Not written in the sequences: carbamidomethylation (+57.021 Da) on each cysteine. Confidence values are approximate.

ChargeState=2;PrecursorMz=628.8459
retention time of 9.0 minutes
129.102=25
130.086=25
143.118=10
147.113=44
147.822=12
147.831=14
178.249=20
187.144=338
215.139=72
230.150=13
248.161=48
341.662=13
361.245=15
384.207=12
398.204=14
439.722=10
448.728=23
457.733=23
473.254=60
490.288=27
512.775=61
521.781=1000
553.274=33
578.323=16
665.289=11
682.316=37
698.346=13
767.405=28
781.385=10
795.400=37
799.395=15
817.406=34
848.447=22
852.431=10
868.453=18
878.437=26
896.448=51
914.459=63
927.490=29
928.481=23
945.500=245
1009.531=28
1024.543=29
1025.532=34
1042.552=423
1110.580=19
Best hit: TLPPSRDELTK
Match probability: 99%
Not ruled out: n/a
Elemental formula: C54H93N15O19
Mass error: +0.0 ppm
Bonds covered: 8 of 10
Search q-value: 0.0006
Order taken from the database: S5-D7
Matched peaks: {"y1": 147.113, "y2": 248.161, "y3": 361.245, "y4": 490.288, "y7": 848.447, "y8": 945.500, "y8^2": 473.254, "y9": 1042.552, "y9^2": 521.781, "y10^2": 578.323, "b2": 215.139, "b7": 767.405, "b7^2": 384.207, "b8": 896.448, "b8^2": 448.728, "b9": 1009.531, "b10": 1110.580, "y1-18": 129.102, "y1-17": 130.086, "y2-18": 230.150, "y8-18": 927.490, "y8-17": 928.481, "y9-18": 1024.543, "y9-17": 1025.532, "y9-18^2": 512.775, "b8-18": 878.437, "b8-18^2": 439.722, "a2": 187.144, "a8": 868.453, "int. PPSRD": 553.274, "int. PPSRDE": 682.316, "int. PSRDEL": 698.346}

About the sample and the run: The sample was prepared from Homo sapiens. Sample conditions: material: blood plasma IgG; clinical group: healthy control. Proteins were digested with trypsin. Measured on Orbitrap Fusion Lumos (HCD).